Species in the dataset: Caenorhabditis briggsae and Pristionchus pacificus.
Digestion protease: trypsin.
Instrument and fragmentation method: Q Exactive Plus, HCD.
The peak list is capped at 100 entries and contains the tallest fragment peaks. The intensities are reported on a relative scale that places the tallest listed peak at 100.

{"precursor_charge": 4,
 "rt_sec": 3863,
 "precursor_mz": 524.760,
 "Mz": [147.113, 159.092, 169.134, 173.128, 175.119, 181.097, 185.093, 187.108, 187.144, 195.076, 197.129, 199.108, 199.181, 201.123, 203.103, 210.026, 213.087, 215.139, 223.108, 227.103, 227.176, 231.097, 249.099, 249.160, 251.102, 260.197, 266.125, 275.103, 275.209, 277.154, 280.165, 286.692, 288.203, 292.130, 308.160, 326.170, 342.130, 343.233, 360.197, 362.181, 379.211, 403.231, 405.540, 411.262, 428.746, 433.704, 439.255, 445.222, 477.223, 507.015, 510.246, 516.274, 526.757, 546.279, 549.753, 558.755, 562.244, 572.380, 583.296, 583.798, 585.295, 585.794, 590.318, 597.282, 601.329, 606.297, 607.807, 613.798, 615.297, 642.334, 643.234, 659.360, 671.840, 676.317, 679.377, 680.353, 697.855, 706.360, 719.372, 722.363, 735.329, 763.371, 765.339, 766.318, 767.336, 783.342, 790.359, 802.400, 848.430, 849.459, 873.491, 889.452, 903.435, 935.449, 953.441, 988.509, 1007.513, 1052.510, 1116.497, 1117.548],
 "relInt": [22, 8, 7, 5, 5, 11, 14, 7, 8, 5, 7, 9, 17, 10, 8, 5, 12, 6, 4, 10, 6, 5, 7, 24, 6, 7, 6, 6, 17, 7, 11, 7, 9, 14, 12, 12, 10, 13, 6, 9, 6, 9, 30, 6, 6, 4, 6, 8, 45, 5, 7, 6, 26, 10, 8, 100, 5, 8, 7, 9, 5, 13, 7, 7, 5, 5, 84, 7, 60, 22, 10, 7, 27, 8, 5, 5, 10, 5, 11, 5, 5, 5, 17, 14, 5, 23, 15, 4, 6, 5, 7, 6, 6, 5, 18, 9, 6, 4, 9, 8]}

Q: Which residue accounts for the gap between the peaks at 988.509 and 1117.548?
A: Spacing 129.039 -> glutamate (E), residue mass 129.043.

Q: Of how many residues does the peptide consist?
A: Its length is 18 residues.

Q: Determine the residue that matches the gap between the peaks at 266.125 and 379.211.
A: The gap comes to 113.086. The residue that fits is leucine or isoleucine (L/I), residue mass 113.084.

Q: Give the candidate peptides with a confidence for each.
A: QHLMSADVPEDWDTKPVK [99%]

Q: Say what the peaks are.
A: y1 147.113 | imm(W) 159.092 | b2-NH3 249.099 | b2 266.125 | y5(2+) 286.692 | int(VPE-H2O) 308.160 | int(VPE) 326.170 | int(PED) 342.130 | y3 343.233 | b3-NH3 362.181 | b3 379.211 | y10(3+) 405.540 | b4 510.246 | y5 572.380 | b5 597.282 | y10(2+) 607.807 | int(PEDWD) 643.234 | b7-H2O 765.339 | b7-NH3 766.318 | b7 783.342 | y7 873.491 | y8 988.509 | y9 1117.548

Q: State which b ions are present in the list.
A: b2, b3, b4, b5 and b7.

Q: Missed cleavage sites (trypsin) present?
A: The peptide contains none.